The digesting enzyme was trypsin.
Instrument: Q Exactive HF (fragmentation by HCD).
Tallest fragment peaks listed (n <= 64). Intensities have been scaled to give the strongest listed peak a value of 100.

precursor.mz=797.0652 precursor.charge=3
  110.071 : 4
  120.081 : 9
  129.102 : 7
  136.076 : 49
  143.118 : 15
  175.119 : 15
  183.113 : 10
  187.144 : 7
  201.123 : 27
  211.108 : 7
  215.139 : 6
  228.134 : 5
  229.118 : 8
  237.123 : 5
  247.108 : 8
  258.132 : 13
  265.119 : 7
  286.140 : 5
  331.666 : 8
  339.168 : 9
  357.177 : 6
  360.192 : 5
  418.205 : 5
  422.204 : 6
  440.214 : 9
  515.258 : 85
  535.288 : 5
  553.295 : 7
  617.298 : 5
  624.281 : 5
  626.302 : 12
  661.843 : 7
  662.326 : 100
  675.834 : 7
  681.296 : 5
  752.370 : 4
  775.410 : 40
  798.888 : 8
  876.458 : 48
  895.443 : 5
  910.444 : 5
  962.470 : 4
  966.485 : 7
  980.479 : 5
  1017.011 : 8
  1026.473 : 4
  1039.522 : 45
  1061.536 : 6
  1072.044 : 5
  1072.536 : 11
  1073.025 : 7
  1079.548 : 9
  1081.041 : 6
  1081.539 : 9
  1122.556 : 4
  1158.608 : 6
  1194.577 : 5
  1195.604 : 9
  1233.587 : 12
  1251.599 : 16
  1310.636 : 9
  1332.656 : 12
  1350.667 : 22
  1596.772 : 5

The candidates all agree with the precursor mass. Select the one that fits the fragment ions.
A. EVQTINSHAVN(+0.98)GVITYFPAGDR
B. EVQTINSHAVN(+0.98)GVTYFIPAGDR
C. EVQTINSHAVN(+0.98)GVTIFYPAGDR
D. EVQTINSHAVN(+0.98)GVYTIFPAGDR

EVQTINSHAVN(+0.98)GVYTIFPAGDR, choice D. b and y ions matched in the spectrum: 21 for A, 20 for B, 19 for C and 23 for D.

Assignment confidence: 0.99
Identified fragments:
110.071	immonium H
120.081	immonium F
136.076	immonium Y
175.119	y_1
187.144	internal TI-CO
201.123	a_2
211.108	b_2-H2O
215.139	internal TI
228.134	internal VQ
229.118	b_2
237.123	internal YT-CO
247.108	internal YT-H2O
258.132	y_5 2+
265.119	internal YT
286.140	internal AVN(+0.98)
331.666	y_6 2+
339.168	b_3-H2O
357.177	b_3
418.205	y_4
440.214	b_4-H2O
515.258	y_5
553.295	b_5-H2O
617.298	b_12-H2O 2+
626.302	b_12 2+
662.326	y_6
675.834	b_13 2+
775.410	y_7
798.888	b_15-H2O 2+
876.458	y_8
962.470	b_9-H2O
966.485	y_18 2+
980.479	b_9
1017.011	y_19 2+
1039.522	y_9
1061.536	b_10-H2O
1079.548	b_10
1081.041	y_20 2+
1081.539	y_20 2+ 13C
1194.577	b_11
1195.604	y_11
1233.587	b_12-H2O
1251.599	b_12
1310.636	y_12
1332.656	b_13-H2O
1350.667	b_13
1596.772	b_15-H2O